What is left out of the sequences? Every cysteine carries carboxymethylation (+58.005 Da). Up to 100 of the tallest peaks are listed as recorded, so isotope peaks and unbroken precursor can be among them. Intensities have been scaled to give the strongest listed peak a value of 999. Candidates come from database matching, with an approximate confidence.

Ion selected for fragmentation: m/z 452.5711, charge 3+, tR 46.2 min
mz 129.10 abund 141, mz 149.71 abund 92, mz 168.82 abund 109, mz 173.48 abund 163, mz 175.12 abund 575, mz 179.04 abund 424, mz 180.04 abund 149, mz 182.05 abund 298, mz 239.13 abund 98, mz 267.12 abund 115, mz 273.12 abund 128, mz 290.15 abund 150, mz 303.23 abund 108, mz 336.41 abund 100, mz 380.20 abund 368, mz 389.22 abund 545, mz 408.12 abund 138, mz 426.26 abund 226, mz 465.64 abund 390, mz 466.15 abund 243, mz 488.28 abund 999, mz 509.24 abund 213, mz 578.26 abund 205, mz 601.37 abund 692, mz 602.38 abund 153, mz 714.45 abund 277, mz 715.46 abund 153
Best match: DM[Oxidation]IEHLLVVDR
Posterior probability: 99%
PTMs: oxidation on M2
Chemical formula: C58H98N16O19S
Error: -0.0 ppm
Intensity explained: 62%
Backbone bonds with an ion: 7 of 10
Source protein: non-specific serine/threonine protein kinase (MEDL_47241, A0A8S3TMB2)
Position in protein: 780-790
Precursor neutral mass: 1354.691 Da
Stretches of unproven order: D1-E4
What each peak is: 488.28 y4, 601.37 y5, 175.12 y1, 389.22 y3, 380.20 internal IEH, 714.45 y6, 426.26 y7++, 578.26 b5-CH4SO, 715.46 y6 iso1, 602.38 y5 iso1, 290.15 y2, 273.12 y2-NH3

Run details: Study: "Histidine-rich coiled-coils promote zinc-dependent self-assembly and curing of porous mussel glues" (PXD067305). The specimen is from Mytilus edulis. Gel bands reduced with DTT, alkylated with iodoacetic acid, trypsin digested; nano-LC on Acclaim PepMap C18, 3 h 2-35% acetonitrile gradient; Orbitrap Fusion, MS1 120,000 resolution, HCD MS2 at top speed. Protein cleavage by trypsin. For these measurements the instrument was Orbitrap Fusion.